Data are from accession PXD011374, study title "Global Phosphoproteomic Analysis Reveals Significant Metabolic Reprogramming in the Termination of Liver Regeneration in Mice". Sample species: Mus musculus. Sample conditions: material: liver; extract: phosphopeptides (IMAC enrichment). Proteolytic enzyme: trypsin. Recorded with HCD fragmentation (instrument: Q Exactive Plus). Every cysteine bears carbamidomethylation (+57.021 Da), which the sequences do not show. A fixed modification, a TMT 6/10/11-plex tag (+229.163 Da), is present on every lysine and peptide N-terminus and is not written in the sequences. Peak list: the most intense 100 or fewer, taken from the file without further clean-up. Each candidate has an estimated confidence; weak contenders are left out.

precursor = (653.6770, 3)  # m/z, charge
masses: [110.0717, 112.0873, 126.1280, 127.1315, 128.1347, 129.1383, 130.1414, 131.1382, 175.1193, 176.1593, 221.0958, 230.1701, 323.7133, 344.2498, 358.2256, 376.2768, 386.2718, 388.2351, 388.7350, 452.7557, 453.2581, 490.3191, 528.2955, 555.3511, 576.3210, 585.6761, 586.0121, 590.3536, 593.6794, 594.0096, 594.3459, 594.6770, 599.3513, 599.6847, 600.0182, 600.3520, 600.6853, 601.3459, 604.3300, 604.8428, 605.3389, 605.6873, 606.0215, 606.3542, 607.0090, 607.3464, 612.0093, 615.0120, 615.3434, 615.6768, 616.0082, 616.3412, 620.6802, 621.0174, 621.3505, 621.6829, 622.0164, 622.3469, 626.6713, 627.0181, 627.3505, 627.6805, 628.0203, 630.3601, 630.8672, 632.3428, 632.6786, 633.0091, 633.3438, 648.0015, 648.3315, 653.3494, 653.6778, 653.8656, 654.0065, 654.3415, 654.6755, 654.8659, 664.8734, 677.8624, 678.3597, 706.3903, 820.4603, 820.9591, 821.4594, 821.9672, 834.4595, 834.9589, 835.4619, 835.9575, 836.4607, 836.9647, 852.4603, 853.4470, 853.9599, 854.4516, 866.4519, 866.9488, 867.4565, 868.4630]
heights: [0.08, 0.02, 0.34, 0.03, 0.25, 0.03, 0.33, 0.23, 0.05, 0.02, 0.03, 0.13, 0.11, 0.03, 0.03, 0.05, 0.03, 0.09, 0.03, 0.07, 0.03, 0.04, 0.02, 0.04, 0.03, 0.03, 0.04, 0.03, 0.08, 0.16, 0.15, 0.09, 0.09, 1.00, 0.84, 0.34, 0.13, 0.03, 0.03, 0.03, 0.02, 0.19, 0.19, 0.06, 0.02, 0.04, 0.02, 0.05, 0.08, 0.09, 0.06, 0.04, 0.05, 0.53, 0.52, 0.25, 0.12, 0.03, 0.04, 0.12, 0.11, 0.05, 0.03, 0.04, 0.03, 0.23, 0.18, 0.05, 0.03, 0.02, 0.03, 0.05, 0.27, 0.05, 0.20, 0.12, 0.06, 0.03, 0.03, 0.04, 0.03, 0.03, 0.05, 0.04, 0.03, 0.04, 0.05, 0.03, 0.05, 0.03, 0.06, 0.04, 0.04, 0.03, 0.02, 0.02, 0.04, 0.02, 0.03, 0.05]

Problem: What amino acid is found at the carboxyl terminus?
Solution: Arginine, symbol R.

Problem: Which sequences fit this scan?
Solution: RM(ox)S(ph)LIEEEGGKR
Certainty: 0.99

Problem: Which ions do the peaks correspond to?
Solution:
112.0873 → Imm-R-NH3
126.1280 → reporter
127.1315 → reporter
128.1347 → reporter
129.1383 → reporter
130.1414 → reporter
131.1382 → reporter
175.1193 → y1
230.1701 → intact tag
323.7133 → y4++
386.2718 → b1
388.2351 → y5++
388.7350 → y5++ isotope
452.7557 → y6++
453.2581 → y6++ isotope
621.0174 → precursor-H3PO4+++
621.3505 → precursor-H3PO4+++ isotope
621.6829 → precursor-H3PO4+++ 2nd isotope
622.0164 → precursor-H3PO4+++ 3rd isotope
630.3601 → y9++
630.8672 → y9++ isotope
632.3428 → precursor-CH4SO+++
632.6786 → precursor-CH4SO+++ isotope
633.0091 → precursor-CH4SO+++ 2nd isotope
633.3438 → precursor-CH4SO+++ 3rd isotope
648.0015 → precursor-NH3+++
648.3315 → precursor-NH3+++ isotope
653.6778 → precursor+++
654.0065 → precursor+++ isotope
654.3415 → precursor+++ 2nd isotope
654.6755 → precursor+++ 3rd isotope
664.8734 → y10-H3PO4++

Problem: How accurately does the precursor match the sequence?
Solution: Calculated m/z 653.6760 implies an error of +1.5 ppm.